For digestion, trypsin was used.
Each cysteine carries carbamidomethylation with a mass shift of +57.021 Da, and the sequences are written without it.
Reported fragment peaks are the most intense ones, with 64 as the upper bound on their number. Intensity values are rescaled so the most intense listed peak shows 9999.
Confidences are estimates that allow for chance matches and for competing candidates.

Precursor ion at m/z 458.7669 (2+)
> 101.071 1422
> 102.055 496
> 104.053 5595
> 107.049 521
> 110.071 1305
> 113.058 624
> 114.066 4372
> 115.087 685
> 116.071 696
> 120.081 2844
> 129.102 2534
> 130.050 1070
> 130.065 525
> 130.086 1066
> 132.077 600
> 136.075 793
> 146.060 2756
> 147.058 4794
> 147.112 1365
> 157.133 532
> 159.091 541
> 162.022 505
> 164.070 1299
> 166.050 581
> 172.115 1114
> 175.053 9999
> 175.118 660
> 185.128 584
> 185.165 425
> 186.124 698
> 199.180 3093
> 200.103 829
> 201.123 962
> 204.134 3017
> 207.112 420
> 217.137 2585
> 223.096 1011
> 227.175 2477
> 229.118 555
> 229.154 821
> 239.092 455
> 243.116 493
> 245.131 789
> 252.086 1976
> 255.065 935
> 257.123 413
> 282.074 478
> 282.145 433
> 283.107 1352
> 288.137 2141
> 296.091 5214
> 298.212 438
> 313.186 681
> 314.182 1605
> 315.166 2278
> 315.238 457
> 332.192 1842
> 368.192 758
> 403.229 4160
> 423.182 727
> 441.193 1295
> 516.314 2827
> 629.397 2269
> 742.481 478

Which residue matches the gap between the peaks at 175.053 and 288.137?
Between the peaks lies a gap of 113.084, matching leucine or isoleucine (L/I), for which the residue mass is 113.084.

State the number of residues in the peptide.
The peptide has 8 residues.

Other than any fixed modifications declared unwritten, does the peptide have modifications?
Yes, list carbamylation on the N-terminus.

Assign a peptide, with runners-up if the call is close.
(carb)-MIIIAQGK (90%)

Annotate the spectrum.
101.071 Imm-Q; 104.053 Imm-M; 129.102 y1-18; 130.086 y1-17; 147.058 a1; 147.112 y1; 157.133 internal-IA-28; 175.053 b1; 185.128 internal-IA; 186.124 y2-18; 199.180 internal-II-28; 200.103 internal-AQ; 204.134 y2; 227.175 internal-II; 257.123 internal-AQG; 288.137 b2; 298.212 internal-IIA; 313.186 internal-IAQ; 314.182 y3-18; 315.166 y3-17; 332.192 y3; 403.229 y4; 516.314 y5; 629.397 y6; 742.481 y7

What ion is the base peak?
m/z: 175.053 | Ion: b1 | Description: the first residue (M), charge 1+

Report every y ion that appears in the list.
y1, y2, y3, y4, y5, y6 and y7.

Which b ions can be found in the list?
b1 and b2.